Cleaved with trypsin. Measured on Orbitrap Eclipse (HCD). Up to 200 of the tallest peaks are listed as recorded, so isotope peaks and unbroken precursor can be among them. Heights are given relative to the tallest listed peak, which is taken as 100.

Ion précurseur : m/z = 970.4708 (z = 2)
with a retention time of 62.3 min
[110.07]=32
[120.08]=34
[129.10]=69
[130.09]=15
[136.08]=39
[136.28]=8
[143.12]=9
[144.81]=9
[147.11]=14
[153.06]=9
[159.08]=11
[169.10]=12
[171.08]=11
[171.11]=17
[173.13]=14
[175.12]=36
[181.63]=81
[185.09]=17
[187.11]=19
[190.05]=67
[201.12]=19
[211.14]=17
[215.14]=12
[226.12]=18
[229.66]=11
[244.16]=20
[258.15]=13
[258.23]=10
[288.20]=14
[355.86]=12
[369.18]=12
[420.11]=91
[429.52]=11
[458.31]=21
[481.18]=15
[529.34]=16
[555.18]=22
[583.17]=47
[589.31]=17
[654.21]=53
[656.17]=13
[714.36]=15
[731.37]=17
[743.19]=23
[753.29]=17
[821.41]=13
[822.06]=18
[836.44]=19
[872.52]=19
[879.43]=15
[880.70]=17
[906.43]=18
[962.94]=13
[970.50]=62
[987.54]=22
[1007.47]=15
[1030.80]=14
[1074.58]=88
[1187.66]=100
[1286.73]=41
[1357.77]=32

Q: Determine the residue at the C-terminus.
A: Residue: arginine (R).

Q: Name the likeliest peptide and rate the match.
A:
* (+42.01)-M(+15.99)DDYAVLSDTELAAVLR - very high

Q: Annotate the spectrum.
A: y11 = 1187.66 | b3 = 420.11 | y10 = 1074.58 | b1 = 190.05 | b5 = 654.21 | b4 = 583.17 | y12 = 1286.73 | immonium Y = 136.08 | y1 = 175.12 | y13 = 1357.77 | y9 = 987.54 | a4 = 555.18 | y4 = 458.31 | internal LS = 201.12 | y8 = 872.52 | b6 = 753.29 | internal AV = 171.11 | y5 = 529.34 | y2 = 288.20 | internal LS-CO = 173.13 | internal AV-CO = 143.12

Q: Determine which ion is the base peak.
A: m/z 1187.66 corresponds to y11, i.e. the last 11 residues (LSDTELAAVLR), charge 1+.

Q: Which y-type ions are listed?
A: y1, y2, y4, y5, y8, y9, y10, y11, y12 and y13.

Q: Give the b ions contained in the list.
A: b1, b3, b4, b5 and b6.

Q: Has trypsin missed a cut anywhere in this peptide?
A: Missed cleavages: none.